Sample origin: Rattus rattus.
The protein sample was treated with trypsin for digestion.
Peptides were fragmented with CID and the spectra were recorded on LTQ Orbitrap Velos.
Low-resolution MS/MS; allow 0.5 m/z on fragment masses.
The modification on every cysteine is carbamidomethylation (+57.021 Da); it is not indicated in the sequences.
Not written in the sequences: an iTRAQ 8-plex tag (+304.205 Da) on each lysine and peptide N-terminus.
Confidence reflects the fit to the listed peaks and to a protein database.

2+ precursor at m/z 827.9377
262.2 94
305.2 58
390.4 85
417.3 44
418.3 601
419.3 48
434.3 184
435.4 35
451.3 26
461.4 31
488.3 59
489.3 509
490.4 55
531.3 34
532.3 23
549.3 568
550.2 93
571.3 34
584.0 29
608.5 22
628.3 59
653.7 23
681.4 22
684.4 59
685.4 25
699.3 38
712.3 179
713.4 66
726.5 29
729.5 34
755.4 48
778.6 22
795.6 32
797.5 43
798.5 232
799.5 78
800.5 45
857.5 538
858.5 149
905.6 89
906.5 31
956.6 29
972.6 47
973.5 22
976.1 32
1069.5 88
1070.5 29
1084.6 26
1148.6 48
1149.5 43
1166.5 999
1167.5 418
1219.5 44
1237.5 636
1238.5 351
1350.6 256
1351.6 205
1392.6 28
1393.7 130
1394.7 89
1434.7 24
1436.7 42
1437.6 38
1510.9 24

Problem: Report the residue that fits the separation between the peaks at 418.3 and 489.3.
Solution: Spacing 71.0 -> alanine (A), residue mass 71.0.

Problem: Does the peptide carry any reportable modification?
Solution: No reportable modification.

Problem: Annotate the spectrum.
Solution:
- y2+ +SR, 262.2
- y5+ +PPD, 571.3
- y6+ +G, 628.3
- y7+ +A, 699.3
- y9+ +GT, 857.5
- y10+ +D, 972.6
- y11+ +P, 1069.5
- y12+ +P, 1166.5
- y13+ +A, 1237.5
- b1+ +I, 418.3
- b2+ +A, 489.3
- b5+ +PPD, 798.5
- b7+ +GT, 956.6
- b9+ +AG, 1084.6
- b12+ +PPD, 1393.7
- y7-H2O+, 681.4
- y12-H2O+, 1148.6
- y13-H2O+, 1219.5
- a1+, 390.4
- a2+, 461.4
- b1+ iso1, 419.3
- b2+ iso1, 490.4
- b5+ iso1, 799.5
- y9+ iso1, 858.5
- y10+ iso1, 973.5
- y11+ iso1, 1070.5
- y12+ iso1, 1167.5
- y13+ iso1, 1238.5
- b12+ iso1, 1394.7

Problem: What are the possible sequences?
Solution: IAPPDGTAGPPDSR
Estimated confidence: 0.99

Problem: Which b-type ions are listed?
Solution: b1, b2, b5, b7, b9 and b12.